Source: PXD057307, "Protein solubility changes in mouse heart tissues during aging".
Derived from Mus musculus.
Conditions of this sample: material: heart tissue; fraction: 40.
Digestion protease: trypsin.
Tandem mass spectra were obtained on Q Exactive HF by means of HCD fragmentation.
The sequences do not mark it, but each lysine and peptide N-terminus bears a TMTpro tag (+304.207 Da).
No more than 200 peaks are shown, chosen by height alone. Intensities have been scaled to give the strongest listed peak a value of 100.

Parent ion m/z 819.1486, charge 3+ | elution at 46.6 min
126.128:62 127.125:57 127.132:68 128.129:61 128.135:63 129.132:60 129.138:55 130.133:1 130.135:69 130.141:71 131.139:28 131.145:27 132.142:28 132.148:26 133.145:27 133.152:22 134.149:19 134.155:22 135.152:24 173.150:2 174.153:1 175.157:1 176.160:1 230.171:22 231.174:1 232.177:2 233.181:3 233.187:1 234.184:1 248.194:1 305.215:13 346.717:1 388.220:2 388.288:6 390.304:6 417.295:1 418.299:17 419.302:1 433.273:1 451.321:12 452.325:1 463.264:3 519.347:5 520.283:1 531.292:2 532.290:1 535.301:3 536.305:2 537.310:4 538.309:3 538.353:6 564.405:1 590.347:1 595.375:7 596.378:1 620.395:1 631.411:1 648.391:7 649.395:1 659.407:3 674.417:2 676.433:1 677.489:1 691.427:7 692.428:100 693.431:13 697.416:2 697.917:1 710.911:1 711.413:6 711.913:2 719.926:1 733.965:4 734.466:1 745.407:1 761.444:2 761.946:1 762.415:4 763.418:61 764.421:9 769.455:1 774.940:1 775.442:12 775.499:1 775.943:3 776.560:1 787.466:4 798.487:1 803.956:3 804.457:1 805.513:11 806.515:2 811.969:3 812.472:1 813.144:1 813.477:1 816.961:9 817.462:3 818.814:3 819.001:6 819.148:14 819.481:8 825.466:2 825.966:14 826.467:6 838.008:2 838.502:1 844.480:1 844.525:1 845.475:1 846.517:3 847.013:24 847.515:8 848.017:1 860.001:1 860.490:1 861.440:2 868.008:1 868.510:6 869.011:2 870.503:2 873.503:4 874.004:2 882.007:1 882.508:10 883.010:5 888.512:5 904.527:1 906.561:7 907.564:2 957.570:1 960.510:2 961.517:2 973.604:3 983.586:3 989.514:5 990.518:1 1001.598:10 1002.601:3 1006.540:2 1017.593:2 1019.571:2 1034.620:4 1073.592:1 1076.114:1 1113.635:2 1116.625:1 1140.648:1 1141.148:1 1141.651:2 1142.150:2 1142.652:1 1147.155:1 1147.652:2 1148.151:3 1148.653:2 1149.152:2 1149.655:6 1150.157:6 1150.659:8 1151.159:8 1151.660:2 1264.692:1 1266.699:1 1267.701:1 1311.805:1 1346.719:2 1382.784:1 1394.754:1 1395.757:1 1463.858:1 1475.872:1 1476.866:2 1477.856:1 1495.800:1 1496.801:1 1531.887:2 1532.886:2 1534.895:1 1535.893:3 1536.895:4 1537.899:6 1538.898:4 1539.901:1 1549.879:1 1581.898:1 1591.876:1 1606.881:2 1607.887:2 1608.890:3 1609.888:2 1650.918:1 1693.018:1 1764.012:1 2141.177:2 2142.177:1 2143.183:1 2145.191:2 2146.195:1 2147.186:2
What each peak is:
* 451.321 = y1
* 538.353 = y2
* 595.375 = y3
* 692.428 = y4
* 346.717 = y4^2
* 805.513 = y5
* 906.561 = y6
* 1034.620 = y7
* 733.965 = y8^2
* 798.487 = y9^2
* 1693.018 = y10
* 847.013 = y10^2
* 904.527 = y11^2
* 1019.571 = y13^2
* 418.299 = b1
* 519.347 = b2
* 648.391 = b3
* 763.418 = b4
* 989.514 = b6
* 711.413 = b7^2
* 1549.879 = b8
* 775.442 = b8^2
* 1650.918 = b9
* 825.966 = b9^2
* 1764.012 = b10
* 882.508 = b10^2
* 674.417 = y4-H2O
* 1017.593 = y7-NH3
* 838.008 = y10-H2O^2
* 745.407 = b4-H2O
* 816.961 = b9-H2O^2
* 873.503 = b10-H2O^2
* 390.304 = a1
* 620.395 = a3
* 961.517 = a6
* 813.144 = precursor-H2O^3
* 819.148 = precursor^3
* 659.407 = internal PEK
* 775.499 = internal KQTL
* 787.466 = internal PEKQ
* 888.512 = internal PEKQT
* 1001.598 = internal PEKQTL
* 305.215 = intact tag
* 126.128 = tag reporter
* 127.125 = tag reporter
* 127.132 = tag reporter
* 128.129 = tag reporter
* 128.135 = tag reporter
* 129.132 = tag reporter
* 129.138 = tag reporter
* 130.133 = tag reporter
* 130.135 = tag reporter
* 130.141 = tag reporter
* 131.139 = tag reporter
* 131.145 = tag reporter
* 132.142 = tag reporter
* 132.148 = tag reporter
* 133.145 = tag reporter
* 133.152 = tag reporter
* 134.149 = tag reporter
* 134.155 = tag reporter
* 135.152 = tag reporter
* 419.302 = b1 iso1
* 452.325 = y1 iso1
* 596.378 = y3 iso1
* 649.395 = b3 iso1
* 693.431 = y4 iso1
* 711.913 = b7^2 iso1
* 734.466 = y8^2 iso1
* 764.421 = b4 iso1
* 775.943 = b8^2 iso1
* 806.515 = y5 iso1
* 813.477 = precursor-H2O^3 iso1
* 817.462 = b9-H2O^2 iso1
* 819.481 = precursor^3 iso1
* 826.467 = b9^2 iso1
* 847.515 = y10^2 iso1
* 848.017 = y10^2 iso2
* 874.004 = b10-H2O^2 iso1
* 883.010 = b10^2 iso1
* 907.564 = y6 iso1
* 990.518 = b6 iso1
* 1002.601 = internal PEKQTL iso1
Plausible peptides:
1. LTEDPEKQTLPGSK (confidence 0.99)
Matched intensity: 83% | Cleavages seen: 13 of 13 | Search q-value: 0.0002
Probable second peptide in the scan: QNAQDVLLK, 2+, precursor 819.00. Ions: y2 564.405, y3 677.489, y4 776.560, b5 861.440, b6 960.510, b7 1073.592